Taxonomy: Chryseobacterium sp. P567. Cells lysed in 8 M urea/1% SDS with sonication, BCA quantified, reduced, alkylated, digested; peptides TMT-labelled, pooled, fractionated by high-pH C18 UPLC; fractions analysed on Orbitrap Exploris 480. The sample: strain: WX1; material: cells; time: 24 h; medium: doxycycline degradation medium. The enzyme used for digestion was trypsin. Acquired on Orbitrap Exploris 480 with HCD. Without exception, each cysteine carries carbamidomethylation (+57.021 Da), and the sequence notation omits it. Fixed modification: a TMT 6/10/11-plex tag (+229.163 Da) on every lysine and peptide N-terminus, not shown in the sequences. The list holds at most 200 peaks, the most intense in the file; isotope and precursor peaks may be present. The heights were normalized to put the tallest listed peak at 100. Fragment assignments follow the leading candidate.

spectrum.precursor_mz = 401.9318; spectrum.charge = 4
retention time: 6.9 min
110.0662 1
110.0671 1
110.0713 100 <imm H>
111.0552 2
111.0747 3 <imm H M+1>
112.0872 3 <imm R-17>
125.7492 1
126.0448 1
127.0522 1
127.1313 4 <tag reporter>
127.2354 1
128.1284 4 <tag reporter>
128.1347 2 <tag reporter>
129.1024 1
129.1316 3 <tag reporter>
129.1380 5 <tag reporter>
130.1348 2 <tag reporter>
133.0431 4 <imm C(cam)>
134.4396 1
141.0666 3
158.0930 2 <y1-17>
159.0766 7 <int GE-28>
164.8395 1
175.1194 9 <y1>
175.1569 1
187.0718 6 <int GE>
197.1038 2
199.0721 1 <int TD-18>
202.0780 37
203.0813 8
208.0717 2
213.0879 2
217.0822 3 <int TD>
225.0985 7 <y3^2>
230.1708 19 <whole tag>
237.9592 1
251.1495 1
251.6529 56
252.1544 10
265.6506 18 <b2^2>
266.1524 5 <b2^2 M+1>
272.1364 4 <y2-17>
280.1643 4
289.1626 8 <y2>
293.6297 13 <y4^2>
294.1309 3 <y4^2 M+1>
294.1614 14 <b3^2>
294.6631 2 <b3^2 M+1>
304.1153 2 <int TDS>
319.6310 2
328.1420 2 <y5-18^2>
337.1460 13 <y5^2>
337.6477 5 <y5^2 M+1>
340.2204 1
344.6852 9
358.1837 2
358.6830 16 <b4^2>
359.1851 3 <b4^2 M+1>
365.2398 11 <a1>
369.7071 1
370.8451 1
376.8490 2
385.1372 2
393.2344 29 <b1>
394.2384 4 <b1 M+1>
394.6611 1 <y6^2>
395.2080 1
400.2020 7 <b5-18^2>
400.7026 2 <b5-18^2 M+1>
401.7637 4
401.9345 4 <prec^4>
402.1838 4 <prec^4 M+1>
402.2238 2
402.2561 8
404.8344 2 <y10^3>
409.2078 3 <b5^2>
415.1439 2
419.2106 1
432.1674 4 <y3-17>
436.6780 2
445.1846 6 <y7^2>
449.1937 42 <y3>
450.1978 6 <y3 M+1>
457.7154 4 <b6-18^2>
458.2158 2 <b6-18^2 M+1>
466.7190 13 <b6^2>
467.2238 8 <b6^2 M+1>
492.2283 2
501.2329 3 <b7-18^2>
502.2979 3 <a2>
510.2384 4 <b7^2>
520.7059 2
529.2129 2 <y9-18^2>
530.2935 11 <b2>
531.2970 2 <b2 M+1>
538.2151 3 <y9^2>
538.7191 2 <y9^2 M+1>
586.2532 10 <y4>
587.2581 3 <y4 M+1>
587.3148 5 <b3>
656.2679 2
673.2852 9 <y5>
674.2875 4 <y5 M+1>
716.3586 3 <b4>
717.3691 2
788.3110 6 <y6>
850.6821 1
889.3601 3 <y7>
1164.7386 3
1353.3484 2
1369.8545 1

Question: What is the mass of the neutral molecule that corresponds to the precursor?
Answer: 1603.698 Da, which is the difference m/z − 1.00728 multiplied by 4.

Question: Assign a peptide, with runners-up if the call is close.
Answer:
  YHGETDSHCNR (0.99)

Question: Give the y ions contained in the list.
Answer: y1, y2, y3, y4, y5, y6, y7, y9 and y10.

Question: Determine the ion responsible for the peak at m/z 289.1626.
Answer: m/z 289.1626 is y2: the last 2 residues (NR), charge 1+.